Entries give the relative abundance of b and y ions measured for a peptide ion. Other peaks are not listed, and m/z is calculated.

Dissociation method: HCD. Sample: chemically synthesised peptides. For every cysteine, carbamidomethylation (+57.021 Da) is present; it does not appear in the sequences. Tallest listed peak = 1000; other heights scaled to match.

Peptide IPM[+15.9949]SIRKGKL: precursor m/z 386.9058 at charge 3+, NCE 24
peak 474.787 I=70 "y8++" | peak 514.308 I=30 "b9++" | peak 523.313 I=1000 "y9++" | peak 801.531 I=20 "y7"

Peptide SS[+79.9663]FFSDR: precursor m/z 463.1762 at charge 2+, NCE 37
peak 175.119 I=440 "y1" | peak 255.038 I=20 "b2" | peak 262.627 I=20 "y4++" | peak 290.146 I=60 "y2" | peak 377.178 I=580 "y3"
peak 524.246 I=1000 "y4" | peak 671.315 I=100 "y5"

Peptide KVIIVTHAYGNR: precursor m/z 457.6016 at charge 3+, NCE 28
peak 175.119 I=30 "y1" | peak 228.171 I=70 "b2" | peak 341.255 I=20 "b3" | peak 346.183 I=80 "y3" | peak 359.175 I=200 "y6++"
peak 396.261 I=120 "b7++" | peak 409.699 I=180 "y7++" | peak 431.779 I=60 "b8++" | peak 454.339 I=30 "b4" | peak 459.233 I=280 "y8++"
peak 509.247 I=280 "y4" | peak 515.775 I=380 "y9++" | peak 553.407 I=30 "b5" | peak 572.317 I=1000 "y10++" | peak 580.284 I=400 "y5"
peak 621.851 I=500 "y11++" | peak 654.455 I=50 "b6" | peak 717.343 I=140 "y6" | peak 818.390 I=190 "y7" | peak 917.459 I=150 "y8"
peak 1030.543 I=50 "y9"

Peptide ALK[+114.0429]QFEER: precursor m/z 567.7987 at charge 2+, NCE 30
peak 175.119 I=130 "y1" | peak 185.128 I=130 "b2" | peak 304.162 I=220 "y2" | peak 427.266 I=430 "b3" | peak 433.204 I=200 "y3"
peak 475.738 I=740 "y6++" | peak 532.280 I=260 "y7++" | peak 555.325 I=30 "b4" | peak 580.273 I=490 "y4" | peak 702.393 I=20 "b5"
peak 708.331 I=1000 "y5" | peak 831.436 I=30 "b6" | peak 950.469 I=640 "y6" | peak 960.479 I=20 "b7" | peak 1063.553 I=10 "y7"

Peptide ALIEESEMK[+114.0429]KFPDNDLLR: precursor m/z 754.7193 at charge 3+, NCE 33
peak 175.119 I=170 "y1" | peak 185.128 I=330 "b2" | peak 288.203 I=50 "y2" | peak 298.213 I=50 "b3" | peak 401.287 I=170 "y3"
peak 421.722 I=70 "y7++" | peak 427.255 I=20 "b4" | peak 495.256 I=20 "y8++" | peak 516.314 I=30 "y4" | peak 556.298 I=20 "b5"
peak 559.304 I=20 "y9++" | peak 630.357 I=230 "y5" | peak 680.373 I=90 "y10++" | peak 745.384 I=90 "y6" | peak 745.893 I=60 "y11++"
peak 810.414 I=70 "y12++" | peak 842.437 I=1000 "y7" | peak 853.930 I=190 "y13++" | peak 918.451 I=150 "y14++" | peak 982.973 I=330 "y15++"
peak 989.505 I=500 "y8" | peak 1039.515 I=180 "y16++" | peak 1117.600 I=270 "y9" | peak 1359.738 I=70 "y10"